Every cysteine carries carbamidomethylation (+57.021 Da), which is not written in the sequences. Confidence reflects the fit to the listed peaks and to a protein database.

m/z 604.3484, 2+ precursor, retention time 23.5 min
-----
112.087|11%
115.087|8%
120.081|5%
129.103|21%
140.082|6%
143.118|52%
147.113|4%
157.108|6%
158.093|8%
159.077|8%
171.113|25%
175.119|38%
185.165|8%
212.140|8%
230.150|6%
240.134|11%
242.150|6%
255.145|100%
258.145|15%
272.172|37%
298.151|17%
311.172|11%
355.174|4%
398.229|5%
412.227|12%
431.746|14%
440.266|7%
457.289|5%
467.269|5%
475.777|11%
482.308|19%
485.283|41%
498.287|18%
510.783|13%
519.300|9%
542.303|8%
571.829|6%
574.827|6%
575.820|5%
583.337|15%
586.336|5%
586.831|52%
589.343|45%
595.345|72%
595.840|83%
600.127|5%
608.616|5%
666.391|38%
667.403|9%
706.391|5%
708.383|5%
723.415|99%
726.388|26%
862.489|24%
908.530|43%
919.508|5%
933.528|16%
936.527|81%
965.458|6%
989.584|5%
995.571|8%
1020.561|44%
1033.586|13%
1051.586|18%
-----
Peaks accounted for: 255.145: y2-NH3 | 723.415: y7 | 595.840: prec-NH3++ | 936.527: b10 | 595.345: prec-H2O++ | 143.118: a2 | 1020.561: y10-NH3 | 908.530: a10 | 485.283: b5 | 175.119: y1 | 666.391: y6 | 272.172: y2 | 726.388: b8 | 171.113: b2 | 862.489: y8-NH3 | 482.308: y4 | 933.528: y9-NH3 | 258.145: b3 | 431.746: y8-NH3++ | 1033.586: b11 | 510.783: y10-NH3++ | 412.227: b9++ | 112.087: imm. R-NH3 | 240.134: b3-H2O | 475.777: y9++ | 311.172: b4-H2O | 519.300: y10++ | 159.077: SA internal | 542.303: b6 | 158.093: y1-NH3 | 440.266: y8++ | 230.150: a3 | 157.108: y1-H2O | 457.289: a5 | 708.383: b8-H2O | 919.508: b10-NH3 | 467.269: b5-H2O | 706.391: y7-NH3
Match: GISARGPSPLPR (prob. 99%)
Modified residues: none | Formula: C52H90N18O15 | Precursor mass error: -0.9 ppm | Explained intensity: 77% | Measured neutral mass: 1206.682 Da | Residues whose order the peaks leave open: G1-I2, P7-S8

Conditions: The sample: run type: standard. Peptides were fragmented with HCD. These are synthetic peptides, not a digest.